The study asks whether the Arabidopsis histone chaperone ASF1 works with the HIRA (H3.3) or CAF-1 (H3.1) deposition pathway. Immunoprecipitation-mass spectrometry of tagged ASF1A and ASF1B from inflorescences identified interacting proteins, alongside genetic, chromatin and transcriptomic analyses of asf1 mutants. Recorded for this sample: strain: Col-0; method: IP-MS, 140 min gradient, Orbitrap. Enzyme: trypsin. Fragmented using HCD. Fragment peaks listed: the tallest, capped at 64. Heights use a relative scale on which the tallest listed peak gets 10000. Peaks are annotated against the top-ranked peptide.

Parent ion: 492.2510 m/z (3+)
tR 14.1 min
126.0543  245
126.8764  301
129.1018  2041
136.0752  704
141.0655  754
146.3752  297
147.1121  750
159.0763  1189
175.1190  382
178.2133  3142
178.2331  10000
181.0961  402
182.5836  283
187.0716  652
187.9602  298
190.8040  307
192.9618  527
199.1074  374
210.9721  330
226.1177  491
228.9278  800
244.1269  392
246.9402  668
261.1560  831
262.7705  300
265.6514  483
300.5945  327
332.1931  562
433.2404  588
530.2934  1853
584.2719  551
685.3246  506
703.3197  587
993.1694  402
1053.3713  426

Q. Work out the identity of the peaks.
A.
| m/z | ion |
|---|---|
| 147.1121 | y1 +K |
| 261.1560 | y2 +N |
| 332.1931 | y3 +A |
| 433.2404 | y4 +T |
| 530.2934 | y5 +P |
| 265.6514 | y5(2+) |
| 187.0716 | b2 +GE |
| 703.3197 | b7 |
| 129.1018 | y1-H2O |
| 244.1269 | y2-NH3 |
| 584.2719 | b6-H2O |
| 159.0763 | a2 |

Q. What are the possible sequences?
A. GEDTKATIEPTANK (99%)

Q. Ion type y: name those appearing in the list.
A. y1, y2, y3, y4 and y5.

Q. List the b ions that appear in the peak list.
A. b2 and b7.

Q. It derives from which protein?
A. DEK domain-containing chromatin-associated protein 3 (DEK3, Q9SUA1), residues 2 to 15 (shared; other genes: 3).

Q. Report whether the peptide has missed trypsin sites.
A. Missed cleavage count: 1; located after K5.